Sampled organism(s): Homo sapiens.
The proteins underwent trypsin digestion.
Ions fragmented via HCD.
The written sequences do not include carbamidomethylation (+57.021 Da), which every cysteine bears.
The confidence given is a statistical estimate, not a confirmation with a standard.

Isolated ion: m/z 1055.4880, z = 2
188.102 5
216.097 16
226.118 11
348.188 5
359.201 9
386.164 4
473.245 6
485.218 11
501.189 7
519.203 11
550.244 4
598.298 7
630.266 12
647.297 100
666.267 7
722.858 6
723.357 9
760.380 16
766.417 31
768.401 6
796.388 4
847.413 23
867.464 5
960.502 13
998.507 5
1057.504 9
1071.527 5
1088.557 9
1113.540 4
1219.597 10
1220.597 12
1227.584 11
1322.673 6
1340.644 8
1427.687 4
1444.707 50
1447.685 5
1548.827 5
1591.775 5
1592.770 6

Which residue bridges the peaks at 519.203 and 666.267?
The observed gap, 147.064, agrees with the residue mass of phenylalanine (F), 147.068.

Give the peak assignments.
{"y3 +NSK": 348.19, "y5 +SD": 550.24, "y6 +P": 647.30, "y7 +L": 760.38, "y8 +S": 847.41, "y9 +L": 960.50, "y10 +Q": 1088.56, "y11 +M": 1219.60, "y13 +PQ": 1444.71, "y13²⁺": 722.86, "y14 +F": 1591.78, "y14²⁺": 796.39, "b2 +NT": 216.10, "b5 +STD": 519.20, "b6 +F": 666.27, "y6-NH3": 630.27, "y10-NH3": 1071.53, "y13-NH3": 1427.69, "b4-H2O": 386.16, "b5-H2O": 501.19, "a2": 188.10, "internal PQ": 226.12, "internal PQMQ": 485.22, "internal PQMQL": 598.30, "y13²⁺ M+1": 723.36, "y11 M+1": 1220.60, "y14 M+1": 1592.77}

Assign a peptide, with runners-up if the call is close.
#1 NTSTDFPQMQLSLPSDNSK - 99%
Looks chimeric with: SVVNSGNLLNDMTPPVNPSR/2 at m/z 1056.03, with y3 359.20, y4 473.25, y7 766.42, y8 867.46, y9 998.51, y10 1113.54